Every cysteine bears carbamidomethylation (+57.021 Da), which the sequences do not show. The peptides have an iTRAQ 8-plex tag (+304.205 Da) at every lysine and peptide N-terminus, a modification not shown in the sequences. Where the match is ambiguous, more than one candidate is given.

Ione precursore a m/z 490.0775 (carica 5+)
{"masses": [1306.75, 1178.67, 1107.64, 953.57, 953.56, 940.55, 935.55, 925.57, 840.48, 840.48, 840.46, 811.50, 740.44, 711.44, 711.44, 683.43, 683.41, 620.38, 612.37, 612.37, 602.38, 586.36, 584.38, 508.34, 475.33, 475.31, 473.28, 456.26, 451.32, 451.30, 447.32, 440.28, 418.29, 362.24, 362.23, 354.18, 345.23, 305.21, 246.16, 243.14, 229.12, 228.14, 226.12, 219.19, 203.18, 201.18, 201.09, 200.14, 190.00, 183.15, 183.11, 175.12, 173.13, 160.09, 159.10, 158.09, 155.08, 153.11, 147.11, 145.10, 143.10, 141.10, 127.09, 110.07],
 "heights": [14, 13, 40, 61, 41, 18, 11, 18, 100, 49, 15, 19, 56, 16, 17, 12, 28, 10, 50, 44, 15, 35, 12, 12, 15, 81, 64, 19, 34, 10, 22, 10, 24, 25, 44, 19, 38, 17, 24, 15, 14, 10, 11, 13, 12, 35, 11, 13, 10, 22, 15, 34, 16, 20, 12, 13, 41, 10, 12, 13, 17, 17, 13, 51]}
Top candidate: GIHVEIPGAQAESLGPLQVAR
P(correct): 99%
Elemental formula: C101[13C]7H180N31[15N]O32; Theoretical neutral mass: 2445.3647 Da; Error: -5.5 ppm; Matched intensity: 60%
Labelled peaks: 175.12 [y1], 246.16 [y2], 345.23 [y3], 473.28 [y4], 586.36 [y5], 683.41 [y6], 740.44 [y7], 940.55 [y9], 362.23 [b1], 475.31 [b2], 612.37 [b3], 711.44 [b4], 840.48 [b5], 953.57 [b6], 1107.64 [b8], 1178.67 [b9], 1306.75 [b10], 158.09 [y1-NH3], 229.12 [y2-NH3], 456.26 [y4-NH3], 935.55 [b6-H2O], 447.32 [a2], 584.38 [a3], 925.57 [a6], 155.08 [internal PG], 226.12 [internal PGA], 354.18 [internal PGAQ], 110.07 [imm(H)], 305.21 [whole tag]

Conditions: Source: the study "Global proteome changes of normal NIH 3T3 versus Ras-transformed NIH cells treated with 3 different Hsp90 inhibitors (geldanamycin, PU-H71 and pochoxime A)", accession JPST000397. organism=Mus musculus. Sample details: material: cultured fibroblast cells; time: 24 h treatment; medium: DMEM with 10% fetal bovine serum; mixed in run: normal NIH-3T3 and Ras-transformed NIH-3T3 cells treated with vehicle (DMSO), geldanamycin, PU-H71 or pochoxime A. Cleaved with trypsin. Acquisition instrument: TripleTOF 5600.